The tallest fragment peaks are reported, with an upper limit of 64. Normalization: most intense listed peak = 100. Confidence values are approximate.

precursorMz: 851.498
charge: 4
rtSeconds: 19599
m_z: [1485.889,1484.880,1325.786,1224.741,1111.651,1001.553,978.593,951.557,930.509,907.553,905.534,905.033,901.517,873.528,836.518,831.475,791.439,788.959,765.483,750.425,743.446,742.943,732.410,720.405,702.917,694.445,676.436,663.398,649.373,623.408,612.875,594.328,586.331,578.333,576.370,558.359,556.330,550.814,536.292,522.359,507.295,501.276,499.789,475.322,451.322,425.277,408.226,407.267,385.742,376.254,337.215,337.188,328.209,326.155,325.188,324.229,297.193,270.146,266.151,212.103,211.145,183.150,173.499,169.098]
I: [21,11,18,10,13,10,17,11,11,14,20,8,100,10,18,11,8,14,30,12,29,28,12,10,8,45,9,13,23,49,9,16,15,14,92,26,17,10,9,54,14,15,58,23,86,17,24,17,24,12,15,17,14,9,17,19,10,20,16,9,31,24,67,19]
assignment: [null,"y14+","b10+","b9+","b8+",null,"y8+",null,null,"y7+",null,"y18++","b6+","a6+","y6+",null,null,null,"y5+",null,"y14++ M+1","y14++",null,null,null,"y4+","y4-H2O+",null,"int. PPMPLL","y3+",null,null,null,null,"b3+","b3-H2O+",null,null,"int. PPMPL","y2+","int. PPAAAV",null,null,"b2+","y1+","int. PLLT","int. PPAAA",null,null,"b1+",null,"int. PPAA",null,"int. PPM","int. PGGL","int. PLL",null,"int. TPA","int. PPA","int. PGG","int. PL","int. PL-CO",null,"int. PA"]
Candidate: [TMTpro]-AVTPPMPLLTPATPGGLPPAAAVAAAAATAK[TMTpro]
Est. probability: 0.99
Other possibilities: none close
Modifications: a TMTpro tag on the N-terminus and a TMTpro tag on K31 | Calculated monoisotopic mass: 3401.9606 Da | Matched intensity: 68% | Cleavages seen: 17 of 30 | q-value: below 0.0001 | Taxon: Mus musculus | Observed mass: 3401.963 Da

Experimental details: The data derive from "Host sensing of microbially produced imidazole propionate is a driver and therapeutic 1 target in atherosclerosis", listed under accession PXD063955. This sample is of Mus musculus origin. Protease: trypsin. Acquired on Orbitrap Fusion with HCD.